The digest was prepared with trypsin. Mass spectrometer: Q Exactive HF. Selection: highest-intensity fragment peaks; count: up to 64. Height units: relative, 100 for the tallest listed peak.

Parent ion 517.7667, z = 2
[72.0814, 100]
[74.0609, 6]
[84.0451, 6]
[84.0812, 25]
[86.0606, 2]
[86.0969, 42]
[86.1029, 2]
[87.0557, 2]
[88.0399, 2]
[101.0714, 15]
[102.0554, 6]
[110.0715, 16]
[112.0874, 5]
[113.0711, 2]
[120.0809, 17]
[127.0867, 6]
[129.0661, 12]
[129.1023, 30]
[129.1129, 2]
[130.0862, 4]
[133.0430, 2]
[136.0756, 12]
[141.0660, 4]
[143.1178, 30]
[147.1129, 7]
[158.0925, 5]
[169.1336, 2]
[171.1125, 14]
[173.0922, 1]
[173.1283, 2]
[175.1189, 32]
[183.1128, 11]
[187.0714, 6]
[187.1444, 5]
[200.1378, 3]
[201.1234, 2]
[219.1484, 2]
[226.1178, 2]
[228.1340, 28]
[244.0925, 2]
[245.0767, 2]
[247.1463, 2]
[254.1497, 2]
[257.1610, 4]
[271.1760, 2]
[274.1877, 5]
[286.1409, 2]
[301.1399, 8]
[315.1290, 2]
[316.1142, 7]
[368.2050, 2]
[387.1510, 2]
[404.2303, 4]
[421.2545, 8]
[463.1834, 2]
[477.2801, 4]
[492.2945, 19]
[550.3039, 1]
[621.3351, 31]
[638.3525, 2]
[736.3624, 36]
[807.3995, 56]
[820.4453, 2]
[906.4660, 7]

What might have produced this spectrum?
GAVADEAFVR - 99%

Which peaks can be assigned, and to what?
y1 175.1189; y2 274.1877; y3 421.2545; y4 492.2945; y5 621.3351; y6 736.3624; y7 807.3995; y8 906.4660; b2 129.0661; b3 228.1340; y1-NH3 158.0925; y2-NH3 257.1610; y3-NH3 404.2303; a2 101.0714; a3 200.1378; AV-CO internal 143.1178; AV internal 171.1125; AD internal 187.0714; FV-CO internal 219.1484; DE internal 245.0767; FV internal 247.1463; VAD internal 286.1409; ADE internal 316.1142; ADEA internal 387.1510; DEAF internal 463.1834; imm V 72.0814; imm E-H2O 84.0451; imm D 88.0399; imm E 102.0554; imm R-NH3 112.0874; imm F 120.0809; imm R 129.1129

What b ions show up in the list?
b2 and b3.

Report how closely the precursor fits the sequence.
By calculation the m/z is 517.7669, which means an error of -0.4 ppm.

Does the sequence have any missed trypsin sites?
No.